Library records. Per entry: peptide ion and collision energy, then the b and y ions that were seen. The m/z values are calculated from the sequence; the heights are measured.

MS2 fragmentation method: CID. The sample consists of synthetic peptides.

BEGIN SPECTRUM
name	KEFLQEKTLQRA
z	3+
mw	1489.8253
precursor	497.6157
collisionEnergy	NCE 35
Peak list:
187.6110 / 0.020 y3++
258.1448 / 0.020 b2+
294.6768 / 0.020 y5++
358.7243 / 0.040 y6++
374.2146 / 0.080 y3+
388.2029 / 0.020 b6++
405.2133 / 0.010 b3+
423.2456 / 0.020 y7++
452.2504 / 0.030 b7++
487.2987 / 0.110 y4+
518.2973 / 0.030 b4+
543.8170 / 0.050 y9++
588.3464 / 0.250 y5+
617.3511 / 0.500 y10++
646.3559 / 0.040 b5+
681.8724 / 1.000 y11++
716.4413 / 0.030 y6+
775.3985 / 0.050 b6+
845.4839 / 0.020 y7+
903.4935 / 0.040 b7+
END SPECTRUM

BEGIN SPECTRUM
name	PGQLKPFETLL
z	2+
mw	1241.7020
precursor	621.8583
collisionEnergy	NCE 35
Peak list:
245.1860 / 0.140 y2+
283.1401 / 0.250 b3+
346.2336 / 0.030 y3+
396.2242 / 0.510 b4+
449.2451 / 0.040 b8++
475.2762 / 0.060 y4+
499.7689 / 0.260 b9++
524.3191 / 0.610 b5+
556.3110 / 1.000 b10++
573.3319 / 0.020 y10++
622.3447 / 0.020 y5+
719.3974 / 0.300 y6+
768.4403 / 0.060 b7+
847.4924 / 0.110 y7+
897.4828 / 0.190 b8+
960.5764 / 0.090 y8+
998.5306 / 0.270 b9+
1088.6350 / 0.010 y9+
1111.6146 / 0.040 b10+
1145.6565 / 0.020 y10+
END SPECTRUM

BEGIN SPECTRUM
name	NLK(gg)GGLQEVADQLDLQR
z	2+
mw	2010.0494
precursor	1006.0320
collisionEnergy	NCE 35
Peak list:
303.1775 / 0.030 y2+
416.2616 / 0.290 y3+
470.2722 / 0.410 b3+
477.7538 / 0.010 b8++
479.7513 / 0.020 y8++
527.2936 / 0.050 b4+
529.2855 / 0.010 y9++
531.2885 / 0.300 y4+
562.8066 / 0.020 b10++
584.3151 / 0.030 b5+
593.8068 / 0.010 y10++
620.3200 / 0.010 b11++
644.3726 / 0.200 y5+
657.8361 / 0.040 y11++
684.3493 / 0.010 b12++
697.3992 / 0.150 b6+
714.3781 / 0.010 y12++
740.8914 / 0.020 b13++
742.8888 / 0.010 y13++
771.3995 / 0.020 y14++
772.4312 / 0.630 y6+
798.4048 / 0.030 b14++
825.4577 / 0.250 b7+
887.4581 / 0.570 y7+
892.4685 / 0.580 y15++
918.9761 / 0.080 b16++
949.0105 / 0.670 y16++
954.5003 / 0.400 b8+
958.4952 / 1.000 y8+
1053.5687 / 0.400 b9+
1057.5636 / 0.410 y9+
1124.6058 / 0.220 b10+
1186.6062 / 0.380 y10+
1239.6328 / 0.300 b11+
1314.6648 / 0.200 y11+
1367.6914 / 0.140 b12+
1427.7489 / 0.070 y12+
1480.7754 / 0.200 b13+
1484.7704 / 0.180 y13+
1541.7919 / 0.720 y14+
1595.8024 / 0.240 b14+
1708.8865 / 0.060 b15+
1783.9297 / 0.030 y15+
1836.9451 / 0.130 b16+
END SPECTRUM